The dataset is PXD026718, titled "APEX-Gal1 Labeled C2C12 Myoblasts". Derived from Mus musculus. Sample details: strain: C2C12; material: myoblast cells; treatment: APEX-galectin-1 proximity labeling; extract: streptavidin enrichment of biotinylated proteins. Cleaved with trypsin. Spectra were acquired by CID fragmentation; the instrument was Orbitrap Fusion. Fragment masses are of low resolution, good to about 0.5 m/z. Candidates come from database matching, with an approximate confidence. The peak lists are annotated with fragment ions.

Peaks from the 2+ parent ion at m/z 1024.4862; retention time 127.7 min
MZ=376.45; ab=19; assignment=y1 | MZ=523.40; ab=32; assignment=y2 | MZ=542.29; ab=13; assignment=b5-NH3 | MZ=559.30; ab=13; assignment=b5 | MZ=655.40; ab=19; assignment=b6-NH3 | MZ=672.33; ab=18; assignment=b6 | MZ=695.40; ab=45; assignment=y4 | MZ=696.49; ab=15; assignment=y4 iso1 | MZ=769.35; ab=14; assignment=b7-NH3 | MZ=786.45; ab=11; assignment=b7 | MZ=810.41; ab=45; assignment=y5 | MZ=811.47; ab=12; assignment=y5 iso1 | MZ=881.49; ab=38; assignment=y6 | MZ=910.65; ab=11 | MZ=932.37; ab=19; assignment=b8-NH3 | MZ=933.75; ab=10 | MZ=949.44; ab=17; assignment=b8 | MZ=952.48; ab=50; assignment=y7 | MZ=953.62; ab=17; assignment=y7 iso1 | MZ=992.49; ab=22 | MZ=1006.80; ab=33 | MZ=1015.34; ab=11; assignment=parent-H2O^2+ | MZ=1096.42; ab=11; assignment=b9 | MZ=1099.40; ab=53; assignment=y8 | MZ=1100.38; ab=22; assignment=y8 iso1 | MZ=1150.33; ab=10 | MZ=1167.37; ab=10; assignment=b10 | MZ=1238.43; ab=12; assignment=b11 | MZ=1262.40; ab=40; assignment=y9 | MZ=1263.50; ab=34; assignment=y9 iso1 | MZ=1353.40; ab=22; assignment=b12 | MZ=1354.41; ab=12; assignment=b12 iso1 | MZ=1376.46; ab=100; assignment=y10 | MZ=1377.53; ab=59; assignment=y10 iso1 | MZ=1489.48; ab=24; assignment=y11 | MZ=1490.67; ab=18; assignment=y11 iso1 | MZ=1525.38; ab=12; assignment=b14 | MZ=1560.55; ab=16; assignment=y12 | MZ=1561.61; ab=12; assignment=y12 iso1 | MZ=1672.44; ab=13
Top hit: LNMEAINYM(ox)AADGDFK(tmt)
Reliability: 99%
Modified residues: oxidation on M9 and a TMT 6/10/11-plex tag on K16 | Calculated monoisotopic mass: 2046.9594 Da | Precursor mass error: -0.7 ppm | Explained intensity: 90% | Backbone bonds with an ion: 11 of 15 | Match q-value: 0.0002 | Protein match: Galectin-1 (Lgals1, P16045) | Organism: Mus musculus | Order not fixed by the main ion series: L1-E4, G13-D14